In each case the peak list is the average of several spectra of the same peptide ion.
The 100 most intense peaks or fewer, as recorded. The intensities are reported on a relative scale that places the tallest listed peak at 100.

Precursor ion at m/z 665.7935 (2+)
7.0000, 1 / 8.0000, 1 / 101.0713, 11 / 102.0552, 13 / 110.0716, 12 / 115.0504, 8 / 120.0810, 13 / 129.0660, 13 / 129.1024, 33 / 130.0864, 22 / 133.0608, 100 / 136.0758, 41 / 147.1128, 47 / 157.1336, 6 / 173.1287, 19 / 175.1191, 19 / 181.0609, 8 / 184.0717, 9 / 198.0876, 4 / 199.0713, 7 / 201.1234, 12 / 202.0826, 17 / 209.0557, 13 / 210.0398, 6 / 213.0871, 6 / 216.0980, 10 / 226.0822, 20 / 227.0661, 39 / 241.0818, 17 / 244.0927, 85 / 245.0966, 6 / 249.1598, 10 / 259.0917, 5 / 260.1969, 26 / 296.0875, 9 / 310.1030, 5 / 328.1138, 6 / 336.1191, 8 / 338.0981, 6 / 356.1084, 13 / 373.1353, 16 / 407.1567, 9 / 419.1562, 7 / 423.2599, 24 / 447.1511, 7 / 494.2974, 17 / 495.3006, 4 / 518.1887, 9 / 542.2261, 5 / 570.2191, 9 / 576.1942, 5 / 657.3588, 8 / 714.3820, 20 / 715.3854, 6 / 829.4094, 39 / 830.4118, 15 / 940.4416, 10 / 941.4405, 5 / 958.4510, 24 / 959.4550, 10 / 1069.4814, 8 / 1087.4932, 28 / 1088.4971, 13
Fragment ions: 244.0927: b2, 147.1128: y1, 136.0758: immonium Y, 829.4094: y7, 227.0661: b2-NH3, 129.1024: y1-H2O, 1087.4932: y9, 260.1969: y2, 423.2599: y3, 958.4510: y8, 130.0864: y1-NH3, 226.0822: b2-H2O, 714.3820: y6, 494.2974: y4, 241.0818: int(EE-H2O), 373.1353: b3, 830.4118: y7 M+1, 356.1084: b3-NH3, 1088.4971: y9 M+1, 102.0552: immonium E, 101.0713: immonium Q, 959.4550: y8 M+1, 216.0980: a2, 940.4416: y8-H2O, 407.1567: int(N(deam)GYA), 657.3588: y5, 1069.4814: y9-H2O, 336.1191: int(N(deam)GY), 245.0966: b2 M+1, 715.3854: y6 M+1, 259.0917: int(EE), 941.4405: y8-H2O M+1, 495.3006: y4 M+1
What it could be:
1. DQEEN(deam)GYAYIK - 0.99
Mods: deamidation on N5
Elemental formula: C58H83N13O23
Calculated monoisotopic mass: 1329.5725 Da
Share of listed intensity explained: 65%
Cleavages seen: 9 of 10
Protein: Hydrogenase-2 operon protein HybA (hybA, P0AAJ8)
Location: 99-109
Species: Escherichia coli
Residues whose order the peaks leave open: D1-Q2

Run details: organism=Escherichia coli. Fragmentation method: HCD.